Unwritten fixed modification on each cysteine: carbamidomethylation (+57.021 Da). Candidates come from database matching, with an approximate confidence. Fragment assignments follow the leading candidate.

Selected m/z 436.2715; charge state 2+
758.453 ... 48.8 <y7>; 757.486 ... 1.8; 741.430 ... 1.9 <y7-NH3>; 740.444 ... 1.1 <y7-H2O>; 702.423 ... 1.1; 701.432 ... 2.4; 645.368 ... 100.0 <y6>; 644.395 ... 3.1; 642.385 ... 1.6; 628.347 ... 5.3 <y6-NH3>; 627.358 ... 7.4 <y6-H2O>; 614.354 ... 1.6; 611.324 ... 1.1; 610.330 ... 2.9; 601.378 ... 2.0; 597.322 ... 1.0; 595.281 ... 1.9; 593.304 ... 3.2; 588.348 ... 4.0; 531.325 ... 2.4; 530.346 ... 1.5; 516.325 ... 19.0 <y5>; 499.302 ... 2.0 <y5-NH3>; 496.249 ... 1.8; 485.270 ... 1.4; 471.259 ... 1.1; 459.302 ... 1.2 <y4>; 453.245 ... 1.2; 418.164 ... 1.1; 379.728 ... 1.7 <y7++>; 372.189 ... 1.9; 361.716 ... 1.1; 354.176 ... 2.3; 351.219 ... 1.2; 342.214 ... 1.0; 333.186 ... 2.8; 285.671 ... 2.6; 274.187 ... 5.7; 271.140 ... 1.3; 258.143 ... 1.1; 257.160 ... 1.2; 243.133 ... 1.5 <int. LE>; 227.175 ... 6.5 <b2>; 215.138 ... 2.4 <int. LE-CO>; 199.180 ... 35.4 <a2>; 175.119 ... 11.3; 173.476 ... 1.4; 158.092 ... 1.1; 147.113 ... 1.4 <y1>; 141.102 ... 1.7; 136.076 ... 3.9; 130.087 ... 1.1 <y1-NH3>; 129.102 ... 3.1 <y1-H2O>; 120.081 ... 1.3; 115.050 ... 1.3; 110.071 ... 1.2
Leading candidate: LLEGRGVK
Reliability: 95%
Modified residues: none; Molecular formula: C38H70N12O11; Calculated monoisotopic mass: 870.5287 Da; Precursor error: -0.3 ppm; Share of listed intensity explained: 74%; Cleavages seen: 5 of 7; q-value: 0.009; Species: Mus musculus; Order taken from the database: R5-V7

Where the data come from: Taxon: Mus musculus. Recorded for this sample: material: liver tissue; health: hepatocellular carcinoma. Enzyme used for proteolysis: trypsin. Acquired on Orbitrap Fusion with HCD.